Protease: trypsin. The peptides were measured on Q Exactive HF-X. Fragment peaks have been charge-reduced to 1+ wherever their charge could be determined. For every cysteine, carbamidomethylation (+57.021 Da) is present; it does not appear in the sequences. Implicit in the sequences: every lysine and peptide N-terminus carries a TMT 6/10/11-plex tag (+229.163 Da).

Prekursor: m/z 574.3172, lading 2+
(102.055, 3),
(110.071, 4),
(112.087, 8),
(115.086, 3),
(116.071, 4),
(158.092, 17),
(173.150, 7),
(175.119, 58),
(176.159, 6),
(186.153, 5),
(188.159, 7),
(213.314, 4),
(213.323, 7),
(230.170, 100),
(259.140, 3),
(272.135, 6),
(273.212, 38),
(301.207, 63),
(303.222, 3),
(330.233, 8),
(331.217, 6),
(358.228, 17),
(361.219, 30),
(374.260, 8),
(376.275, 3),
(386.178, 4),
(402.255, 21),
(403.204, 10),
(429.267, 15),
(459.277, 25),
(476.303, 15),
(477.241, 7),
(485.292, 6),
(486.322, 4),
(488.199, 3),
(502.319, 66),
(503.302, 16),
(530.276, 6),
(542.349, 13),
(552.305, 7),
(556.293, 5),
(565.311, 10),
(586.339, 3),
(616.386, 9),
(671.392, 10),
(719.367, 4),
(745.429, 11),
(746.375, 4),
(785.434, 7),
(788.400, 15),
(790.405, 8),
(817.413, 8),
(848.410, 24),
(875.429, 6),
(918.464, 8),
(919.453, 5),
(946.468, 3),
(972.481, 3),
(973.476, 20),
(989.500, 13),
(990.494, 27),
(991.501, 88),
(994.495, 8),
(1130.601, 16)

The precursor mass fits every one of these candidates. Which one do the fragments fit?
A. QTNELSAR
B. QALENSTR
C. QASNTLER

Answer: B (QALENSTR).

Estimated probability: 98%
Peak annotations: y1 (175.119) | y4 (477.241) | y6 (719.367) | y7 (790.405) | b1 (358.228) | b2 (429.267) | b3 (542.349) | b4 (671.392) | b5 (785.434) | y1-NH3 (158.092) | y2-NH3 (259.140) | a1 (330.233) | p-H2O++ (565.311) | imm. E (102.055) | imm. R-NH3 (112.087) | whole tag (230.170)